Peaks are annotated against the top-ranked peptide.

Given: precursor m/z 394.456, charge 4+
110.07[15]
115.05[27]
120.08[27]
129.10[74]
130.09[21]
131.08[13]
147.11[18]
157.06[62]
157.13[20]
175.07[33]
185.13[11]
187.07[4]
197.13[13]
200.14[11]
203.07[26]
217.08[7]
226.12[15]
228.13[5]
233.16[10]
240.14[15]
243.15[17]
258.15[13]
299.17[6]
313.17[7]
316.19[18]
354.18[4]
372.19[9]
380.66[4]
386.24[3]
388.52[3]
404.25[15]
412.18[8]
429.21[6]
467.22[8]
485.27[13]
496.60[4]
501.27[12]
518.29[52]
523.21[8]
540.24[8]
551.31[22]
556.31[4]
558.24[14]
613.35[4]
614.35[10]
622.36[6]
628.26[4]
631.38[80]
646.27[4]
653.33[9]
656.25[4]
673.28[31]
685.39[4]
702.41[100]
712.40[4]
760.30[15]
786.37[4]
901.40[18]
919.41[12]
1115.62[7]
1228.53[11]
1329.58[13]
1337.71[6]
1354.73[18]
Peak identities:
ion	m/z
y1 +K	147.11
y3 +KE	404.25
y4 +N	518.29
y5 +L	631.38
y5^2+	316.19
y6 +A	702.41
y13^3+	496.60
b2 +SD	203.07
b6	646.27
b7 +N	760.30
b7^2+	380.66
y1-H2O	129.10
y1-NH3	130.09
y2-H2O	258.15
y3-H2O	386.24
y4-NH3	501.27
y5-NH3	614.35
y6-NH3	685.39
y11-H2O^2+	613.35
y12-H2O	1354.73
b6-H2O	628.26
a2	175.07
IA-CO internal	157.13
IA internal	185.13
GE internal	187.07
NI-CO internal	200.14
NI internal	228.13
NK internal	243.15
NKE-H2O internal	354.18
NKE internal	372.19
KGEN internal	429.21
ID: SDEKGENIALNKEK (firm)
Chemical formula: C65H111N19O26
Theoretical neutral mass: 1573.7948 Da
Share of listed intensity explained: 59%
Bonds covered: 9 of 13
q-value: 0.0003
Protein: Uncharacterized protein (NEMVEDRAFT_v1g241950, A7S0B2)
Species: Nematostella vectensis
Precursor neutral mass: 1573.795 Da

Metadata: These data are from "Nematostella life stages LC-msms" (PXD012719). The specimen is from Nematostella vectensis. The digest was prepared with trypsin. MS used: Q Exactive. Note that fragments of known charge are reported as if singly charged.